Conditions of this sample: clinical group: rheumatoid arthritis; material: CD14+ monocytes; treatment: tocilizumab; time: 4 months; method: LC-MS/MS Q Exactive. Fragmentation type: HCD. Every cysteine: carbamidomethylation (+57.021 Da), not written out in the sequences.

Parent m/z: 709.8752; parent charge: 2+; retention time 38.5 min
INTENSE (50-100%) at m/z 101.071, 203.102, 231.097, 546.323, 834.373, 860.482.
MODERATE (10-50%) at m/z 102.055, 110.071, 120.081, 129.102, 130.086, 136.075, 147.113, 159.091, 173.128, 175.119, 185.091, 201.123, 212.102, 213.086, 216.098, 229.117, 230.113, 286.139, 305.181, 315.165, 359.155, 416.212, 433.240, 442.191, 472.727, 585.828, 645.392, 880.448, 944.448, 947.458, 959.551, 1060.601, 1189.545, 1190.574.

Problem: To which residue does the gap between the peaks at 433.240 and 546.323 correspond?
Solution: They sit 113.083 apart, and that matches leucine or isoleucine (L/I) (residue mass 113.084).

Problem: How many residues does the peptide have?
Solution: The peptide has 13 residues.

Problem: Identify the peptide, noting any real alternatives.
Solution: TEQTVSQVLQSAK
Est. probability: 0.99

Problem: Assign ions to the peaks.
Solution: [(147.113, "y1"), (305.181, "y3"), (433.240, "y4"), (546.323, "y5"), (645.392, "y6"), (860.482, "y8"), (959.551, "y9"), (1060.601, "y10"), (231.097, "b2"), (359.155, "b3"), (129.102, "y1-H2O"), (130.086, "y1-NH3"), (201.123, "y2-NH3"), (416.212, "y4-NH3"), (585.828, "y11-H2O++"), (213.086, "b2-H2O"), (442.191, "b4-H2O"), (203.102, "a2"), (212.102, "QT-H2O internal"), (216.098, "SQ internal"), (230.113, "QT internal"), (315.165, "VSQ internal"), (101.071, "immonium Q"), (102.055, "immonium E")]